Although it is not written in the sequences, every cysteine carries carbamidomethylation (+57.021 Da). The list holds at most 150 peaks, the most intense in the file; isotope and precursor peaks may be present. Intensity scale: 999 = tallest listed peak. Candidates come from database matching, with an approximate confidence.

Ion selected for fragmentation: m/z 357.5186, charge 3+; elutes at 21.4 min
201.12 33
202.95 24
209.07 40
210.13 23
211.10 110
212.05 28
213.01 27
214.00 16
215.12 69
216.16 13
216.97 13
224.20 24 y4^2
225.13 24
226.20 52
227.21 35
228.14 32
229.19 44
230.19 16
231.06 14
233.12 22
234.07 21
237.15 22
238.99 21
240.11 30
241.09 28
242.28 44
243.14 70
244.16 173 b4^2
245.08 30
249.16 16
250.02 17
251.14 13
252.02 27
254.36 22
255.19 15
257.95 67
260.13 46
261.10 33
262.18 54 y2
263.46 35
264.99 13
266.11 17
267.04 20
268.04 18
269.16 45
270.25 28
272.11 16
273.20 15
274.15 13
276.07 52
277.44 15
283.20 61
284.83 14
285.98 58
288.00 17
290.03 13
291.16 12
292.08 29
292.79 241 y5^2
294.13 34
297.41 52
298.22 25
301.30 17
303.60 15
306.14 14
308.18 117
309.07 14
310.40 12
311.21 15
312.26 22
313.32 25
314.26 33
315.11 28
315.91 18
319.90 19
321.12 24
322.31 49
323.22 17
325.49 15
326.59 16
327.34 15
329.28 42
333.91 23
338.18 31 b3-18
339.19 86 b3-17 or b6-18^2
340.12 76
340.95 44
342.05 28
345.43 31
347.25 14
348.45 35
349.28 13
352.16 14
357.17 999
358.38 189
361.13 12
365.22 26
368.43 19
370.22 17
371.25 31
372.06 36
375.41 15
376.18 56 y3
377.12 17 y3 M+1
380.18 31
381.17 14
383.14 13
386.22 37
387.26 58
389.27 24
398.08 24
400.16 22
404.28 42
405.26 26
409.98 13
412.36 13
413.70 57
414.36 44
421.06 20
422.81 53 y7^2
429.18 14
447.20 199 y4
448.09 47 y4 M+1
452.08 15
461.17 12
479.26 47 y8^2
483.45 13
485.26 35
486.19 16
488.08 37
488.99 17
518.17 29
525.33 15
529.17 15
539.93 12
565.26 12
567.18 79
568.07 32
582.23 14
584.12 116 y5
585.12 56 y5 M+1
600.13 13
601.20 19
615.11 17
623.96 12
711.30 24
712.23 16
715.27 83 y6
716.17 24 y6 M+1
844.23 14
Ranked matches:
- ILQ(deam)MHANSR	0.95
Precursor error: +0.1 ppm; Explained intensity: 21%; From protein: Elongation factor G (fusA, P80868); Location: 354-362; Organism: Bacillus subtilis; Observed mass: 1069.534 Da; Residues whose order the peaks leave open: S8-R9

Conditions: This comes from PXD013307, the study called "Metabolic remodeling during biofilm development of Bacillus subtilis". The material is from Bacillus subtilis subsp. subtilis NCIB 3610 = ATCC 6051 = DSM 10. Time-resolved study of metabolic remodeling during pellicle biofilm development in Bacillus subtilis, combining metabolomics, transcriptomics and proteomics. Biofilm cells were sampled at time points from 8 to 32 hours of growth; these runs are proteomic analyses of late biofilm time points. Recorded for this sample: strain: NCIB 3610; material: pellicle biofilm cells; time: 28 h. Enzymatic digestion was performed using trypsin. Note that fragmentation was by HCD. Fragment m/z values are accurate only to about 0.5.